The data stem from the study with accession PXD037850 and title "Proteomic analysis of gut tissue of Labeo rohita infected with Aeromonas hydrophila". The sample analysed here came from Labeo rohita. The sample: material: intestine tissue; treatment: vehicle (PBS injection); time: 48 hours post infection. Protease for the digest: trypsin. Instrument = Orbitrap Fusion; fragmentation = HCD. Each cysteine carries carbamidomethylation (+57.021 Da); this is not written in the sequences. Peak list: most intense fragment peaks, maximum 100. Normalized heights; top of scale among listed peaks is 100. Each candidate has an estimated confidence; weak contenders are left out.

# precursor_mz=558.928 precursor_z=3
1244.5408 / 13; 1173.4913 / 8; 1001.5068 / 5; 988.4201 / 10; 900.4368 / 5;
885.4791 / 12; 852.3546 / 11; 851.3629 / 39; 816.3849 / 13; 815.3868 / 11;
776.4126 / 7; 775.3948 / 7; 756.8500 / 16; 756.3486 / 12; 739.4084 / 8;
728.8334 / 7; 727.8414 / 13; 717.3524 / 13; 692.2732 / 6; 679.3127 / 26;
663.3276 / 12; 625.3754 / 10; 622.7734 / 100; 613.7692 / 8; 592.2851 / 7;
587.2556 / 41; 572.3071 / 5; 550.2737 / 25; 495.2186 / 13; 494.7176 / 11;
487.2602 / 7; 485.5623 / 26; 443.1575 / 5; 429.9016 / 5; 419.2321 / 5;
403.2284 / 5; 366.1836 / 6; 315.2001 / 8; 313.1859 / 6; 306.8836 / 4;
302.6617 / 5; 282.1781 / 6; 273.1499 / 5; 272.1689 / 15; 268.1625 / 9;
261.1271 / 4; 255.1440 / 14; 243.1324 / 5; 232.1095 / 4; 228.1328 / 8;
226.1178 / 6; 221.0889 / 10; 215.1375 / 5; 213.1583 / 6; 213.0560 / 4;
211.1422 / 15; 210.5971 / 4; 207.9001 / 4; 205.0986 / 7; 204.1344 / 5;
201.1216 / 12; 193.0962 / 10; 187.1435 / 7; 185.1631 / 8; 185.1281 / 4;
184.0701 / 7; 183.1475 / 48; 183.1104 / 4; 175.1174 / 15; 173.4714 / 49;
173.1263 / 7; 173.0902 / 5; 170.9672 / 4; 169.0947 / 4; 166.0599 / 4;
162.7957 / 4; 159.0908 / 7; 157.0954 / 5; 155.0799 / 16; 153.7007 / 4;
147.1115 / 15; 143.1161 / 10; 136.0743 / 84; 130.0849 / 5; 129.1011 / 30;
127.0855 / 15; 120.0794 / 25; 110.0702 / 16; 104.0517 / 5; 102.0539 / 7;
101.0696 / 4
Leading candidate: YGPIAGGAHGEDMFPR - 0.99
PTMs: none | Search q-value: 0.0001 | Precursor neutral mass: 1673.762 Da | Residues whose order the peaks leave open: G6-A8, G10-D12
Peak annotations: y1+ 175.1174 | y2+ 272.1689 | y3+ 419.2321 | y4+ 550.2737 | y7+ 851.3629 | y8+ 988.4201 | y8++ 494.7176 | y11+ 1173.4913 | y11++ 587.2556 | y12+ 1244.5408 | y12++ 622.7734 | y13++ 679.3127 | y14++ 727.8414 | y14+++ 485.5623 | y15++ 756.3486 | b2+ 221.0889 | y2-NH3+ 255.1440 | y12-H2O++ 613.7692 | a2+ 193.0962 | int. GP-CO 127.0855 | int. GP 155.0799 | int. PI-CO 183.1475 | int. IA 185.1281 | int. PI 211.1422 | int. GPI 268.1625 | int. PIA 282.1781 | imm. E 102.0539 | imm. M 104.0517 | imm. H 110.0702 | imm. F 120.0794 | imm. Y 136.0743 | y8++ isotope 495.2186 | y15++ isotope 756.8500